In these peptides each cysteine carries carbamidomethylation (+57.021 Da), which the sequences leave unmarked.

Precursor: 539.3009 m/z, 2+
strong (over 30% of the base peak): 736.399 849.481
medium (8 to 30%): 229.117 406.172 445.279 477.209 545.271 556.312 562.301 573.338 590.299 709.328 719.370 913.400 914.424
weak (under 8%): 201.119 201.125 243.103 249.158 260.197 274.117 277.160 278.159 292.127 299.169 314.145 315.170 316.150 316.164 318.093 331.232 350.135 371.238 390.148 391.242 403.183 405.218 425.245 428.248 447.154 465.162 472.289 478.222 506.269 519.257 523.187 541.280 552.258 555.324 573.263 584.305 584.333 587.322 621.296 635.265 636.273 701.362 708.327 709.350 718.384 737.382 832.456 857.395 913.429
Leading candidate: DLIYQNALK, 0.99
Molecular formula: C49H80N12O15
Bonds covered: 6 of 8
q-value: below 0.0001
Protein match: Phosphatidyl-N-methylethanolamine N-methyltransferase (cho1, O74827)
Residues: 64-72
Organism: Schizosaccharomyces pombe
Precursor neutral mass: 1076.587 Da
Residues whose order the peaks leave open: D1-L2, L8-K9
Fragment annotation: a2 = 201.13 | b2 = 229.12 | y2 = 260.20 | YQ internal = 292.13 | NAL internal = 299.17 | QNA internal = 314.15 | y3 = 331.23 | YQN internal = 406.17 | y7++ = 425.25 | y4-NH3 = 428.25 | y4 = 445.28 | YQNA internal = 477.21 | IYQN internal = 519.26 | y5-NH3 = 556.31 | y5 = 573.34 | y6-NH3 = 719.37 | y6 = 736.40 | y7-NH3 = 832.46 | y7 = 849.48

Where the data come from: Sampled organism(s): Schizosaccharomyces pombe 927. Sample details: material: mitochondria; extract: anti-cMyc immunoprecipitate. The protein sample was treated with trypsin for digestion. These spectra were measured on timsTOF Pro.